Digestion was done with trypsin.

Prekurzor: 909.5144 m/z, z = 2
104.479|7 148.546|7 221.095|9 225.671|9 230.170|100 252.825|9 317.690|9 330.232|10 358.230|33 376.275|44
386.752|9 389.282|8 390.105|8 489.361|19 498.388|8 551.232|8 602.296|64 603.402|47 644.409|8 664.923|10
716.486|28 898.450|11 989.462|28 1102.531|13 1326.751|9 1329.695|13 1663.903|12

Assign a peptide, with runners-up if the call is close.
- [TMT6plex]-QEDLNC[Carbamidomethyl]IINLK[TMT6plex], probability 99%

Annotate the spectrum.
230.170 -> intact tag; 330.232 -> a1; 358.230 -> b1; 376.275 -> y1; 489.361 -> y2; 602.296 -> b3; 603.402 -> y3; 716.486 -> y4; 989.462 -> b6; 1102.531 -> b7

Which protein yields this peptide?
Mitogen-activated protein kinase 1 (MAPK1, P28482), residues 249 to 259.

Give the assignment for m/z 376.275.
The peak at m/z 376.275 is assigned to y1, which represents the last residue (K), charge 1+.

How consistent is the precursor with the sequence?
theoretical_mz=909.5134; error=+1.1 ppm.